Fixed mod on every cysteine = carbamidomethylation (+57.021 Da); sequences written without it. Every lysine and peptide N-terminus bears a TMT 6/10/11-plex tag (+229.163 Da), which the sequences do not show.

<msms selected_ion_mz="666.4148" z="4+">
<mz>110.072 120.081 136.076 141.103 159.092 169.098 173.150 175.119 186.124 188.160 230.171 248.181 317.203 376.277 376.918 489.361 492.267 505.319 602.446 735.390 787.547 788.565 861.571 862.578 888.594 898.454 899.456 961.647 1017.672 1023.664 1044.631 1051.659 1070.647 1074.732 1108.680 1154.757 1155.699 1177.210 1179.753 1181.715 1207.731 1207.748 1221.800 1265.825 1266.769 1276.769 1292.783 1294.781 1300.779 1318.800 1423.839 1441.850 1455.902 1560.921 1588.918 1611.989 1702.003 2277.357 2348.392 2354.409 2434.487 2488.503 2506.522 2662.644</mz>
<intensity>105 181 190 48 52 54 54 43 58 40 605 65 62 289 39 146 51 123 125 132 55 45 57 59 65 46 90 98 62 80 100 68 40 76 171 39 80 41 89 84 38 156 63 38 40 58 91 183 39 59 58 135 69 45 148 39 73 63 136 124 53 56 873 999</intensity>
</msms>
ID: SLKTYGVSFFLVKEK [very high]
Mods: only the fixed ones
Chemical formula: C116[13C]16H212N22[15N]4O30
Calculated monoisotopic mass: 2661.6281 Da
Error: +0.8 ppm
Explained intensity: 56%
Backbone bonds with an ion: 13 of 14
Protein match: Talin-1 (TLN1, Q9Y490)
Position in protein: 304-318
Organism: Homo sapiens
Order not shown by the fragments: L2-K3
Annotation: 120.081 -> imm. F, 136.076 -> imm. Y, 230.171 -> cleaved tag, 317.203 -> b1, 376.277 -> y1, 505.319 -> y2, 787.547 -> b3, 862.578 -> y3, 888.594 -> b4, 961.647 -> y4, 1023.664 -> a5, 1051.659 -> b5, 1074.732 -> y5, 1108.680 -> b6, 1179.753 -> a7, 1207.748 -> b7, 1221.800 -> y6, 1276.769 -> b8-H2O, 1294.781 -> b8, 1423.839 -> b9-H2O, 1441.850 -> b9, 1455.902 -> y8, 1560.921 -> a10, 1588.918 -> b10, 1611.989 -> y10, 1702.003 -> b11, 2662.644 -> parent

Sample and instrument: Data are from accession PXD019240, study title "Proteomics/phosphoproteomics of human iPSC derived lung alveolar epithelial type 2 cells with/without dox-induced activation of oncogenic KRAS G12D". The specimen is from Homo sapiens. The peptides come from proteins digested with trypsin. The spectra were recorded on Q Exactive HF-X. Peaks come from MaxQuant's processed lists, in which most multiply charged fragments are given as 1+.